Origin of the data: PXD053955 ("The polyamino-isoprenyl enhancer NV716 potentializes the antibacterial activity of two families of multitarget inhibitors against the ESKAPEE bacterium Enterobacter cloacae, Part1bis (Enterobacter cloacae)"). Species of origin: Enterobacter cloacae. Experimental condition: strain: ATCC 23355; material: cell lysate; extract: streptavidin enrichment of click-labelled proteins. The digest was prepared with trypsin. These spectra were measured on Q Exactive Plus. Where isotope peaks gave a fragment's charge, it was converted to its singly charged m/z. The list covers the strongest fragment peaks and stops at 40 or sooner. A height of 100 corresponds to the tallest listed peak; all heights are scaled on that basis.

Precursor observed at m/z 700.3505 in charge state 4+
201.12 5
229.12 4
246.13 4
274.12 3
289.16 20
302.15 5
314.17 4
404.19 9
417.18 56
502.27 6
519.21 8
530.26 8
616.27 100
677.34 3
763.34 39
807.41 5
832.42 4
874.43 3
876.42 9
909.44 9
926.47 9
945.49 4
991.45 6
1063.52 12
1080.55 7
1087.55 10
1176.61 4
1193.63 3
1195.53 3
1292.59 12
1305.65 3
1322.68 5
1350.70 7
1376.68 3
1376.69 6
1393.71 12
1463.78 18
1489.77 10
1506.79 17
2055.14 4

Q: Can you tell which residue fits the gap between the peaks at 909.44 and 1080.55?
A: A gap of 171.11 fits lysine (K) with carbamylation, residue mass 171.10.

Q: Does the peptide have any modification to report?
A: Yes, list carbamylation on K11.

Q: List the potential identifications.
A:
* GLGHTGGTLDK[Carbamyl]LEAIPGFDIFPDDNR (confidence 90%)

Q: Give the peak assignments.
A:
289.16  y2
404.19  y3
519.21  y4
616.27  y5
763.34  y6
876.42  y7
991.45  y8
1195.53  y10
1292.59  y11
909.44  b10
1080.55  b11
1193.63  b12
1322.68  b13
1393.71  b14
1506.79  b15
1063.52  b11-NH3
1176.61  b12-NH3
1305.65  b13-NH3
1376.68  b14-NH3
1489.77  b15-NH3
201.12  int. LD-CO
229.12  int. LD
302.15  int. PGF
314.17  int. LEA
417.18  int. PGFD
530.26  int. PGFDI